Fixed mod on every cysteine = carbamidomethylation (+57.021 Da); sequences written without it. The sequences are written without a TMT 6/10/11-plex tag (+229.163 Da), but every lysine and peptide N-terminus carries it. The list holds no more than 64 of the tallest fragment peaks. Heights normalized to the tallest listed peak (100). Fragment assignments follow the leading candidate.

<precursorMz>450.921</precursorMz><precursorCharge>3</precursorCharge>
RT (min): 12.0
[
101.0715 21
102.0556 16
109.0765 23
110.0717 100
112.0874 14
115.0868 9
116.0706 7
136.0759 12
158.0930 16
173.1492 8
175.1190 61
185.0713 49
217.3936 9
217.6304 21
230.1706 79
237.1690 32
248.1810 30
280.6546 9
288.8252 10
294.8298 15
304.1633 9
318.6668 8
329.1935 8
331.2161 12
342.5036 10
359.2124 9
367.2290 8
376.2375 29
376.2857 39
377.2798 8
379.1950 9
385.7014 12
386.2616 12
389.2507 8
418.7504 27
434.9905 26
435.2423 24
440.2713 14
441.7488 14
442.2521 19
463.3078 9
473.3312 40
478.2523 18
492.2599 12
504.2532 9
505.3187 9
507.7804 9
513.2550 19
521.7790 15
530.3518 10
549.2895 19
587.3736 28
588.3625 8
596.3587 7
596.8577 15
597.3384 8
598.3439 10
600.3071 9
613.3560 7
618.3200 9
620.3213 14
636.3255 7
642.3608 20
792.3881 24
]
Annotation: y2 473.3312; y2++ 237.1690; y3 530.3518; y4 587.3736; b1 331.2161; b2 478.2523; b3 549.2895; b4 636.3255; b4-H2O 618.3200; imm Q 101.0715; tag ion 230.1706
Possible identities:
1. TM(ox)ASQGGPK (probable, 90%)
Molecular formula: C51[13C]8H101N13[15N]2O18S | Calculated monoisotopic mass: 1349.7379 Da | Matched intensity: 23% | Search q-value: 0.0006 | Measured neutral mass: 1349.741 Da | Order taken from the database: P8-K9

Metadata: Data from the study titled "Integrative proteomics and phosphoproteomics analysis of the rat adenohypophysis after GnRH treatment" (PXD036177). Biological source: Rattus norvegicus. Experimental condition: material: adenohypophysis; multiplexed conditions: negative control and GnRH (gonadorelin) treated. Proteins were subjected to digestion with trypsin. Peptides were fragmented with HCD and the spectra were recorded on Q Exactive HF.